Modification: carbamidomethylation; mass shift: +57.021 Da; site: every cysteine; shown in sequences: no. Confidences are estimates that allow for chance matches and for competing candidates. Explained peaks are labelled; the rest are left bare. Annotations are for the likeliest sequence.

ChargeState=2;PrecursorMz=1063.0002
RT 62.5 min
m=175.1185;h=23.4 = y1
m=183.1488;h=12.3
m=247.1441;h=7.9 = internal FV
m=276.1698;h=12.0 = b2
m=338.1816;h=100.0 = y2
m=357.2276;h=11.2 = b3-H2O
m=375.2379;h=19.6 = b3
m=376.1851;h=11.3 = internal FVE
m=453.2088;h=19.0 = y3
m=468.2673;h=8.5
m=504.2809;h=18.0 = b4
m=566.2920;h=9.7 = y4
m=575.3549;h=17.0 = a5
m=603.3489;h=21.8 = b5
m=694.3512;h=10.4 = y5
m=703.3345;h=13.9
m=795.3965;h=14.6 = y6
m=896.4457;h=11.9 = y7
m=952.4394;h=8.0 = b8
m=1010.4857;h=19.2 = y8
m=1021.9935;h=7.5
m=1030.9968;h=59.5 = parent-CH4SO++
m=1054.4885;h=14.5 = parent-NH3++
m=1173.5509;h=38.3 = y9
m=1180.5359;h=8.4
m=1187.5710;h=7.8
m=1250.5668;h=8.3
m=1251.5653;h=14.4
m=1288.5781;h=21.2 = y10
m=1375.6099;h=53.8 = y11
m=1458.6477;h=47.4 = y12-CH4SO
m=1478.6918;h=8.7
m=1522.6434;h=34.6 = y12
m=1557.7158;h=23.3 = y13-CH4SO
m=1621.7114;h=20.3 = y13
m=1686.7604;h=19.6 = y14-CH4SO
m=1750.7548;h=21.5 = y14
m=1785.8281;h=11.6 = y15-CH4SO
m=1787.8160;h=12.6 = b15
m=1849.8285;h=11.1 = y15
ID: KFVEVM(ox)SDYNTTQIDYR 99%
Modified residues: oxidation on M6; Theoretical neutral mass: 2123.9834 Da; Precursor error: +1.2 ppm; Explained intensity: 89%; Backbone bonds with an ion: 15 of 16; Precursor neutral mass: 2123.986 Da

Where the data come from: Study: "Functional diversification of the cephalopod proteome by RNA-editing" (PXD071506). Species listed for the study: Homo sapiens and Doryteuthis pealeii. Protease for the digest: trypsin. The instrument was Orbitrap Exploris 480, and the fragmentation method was HCD.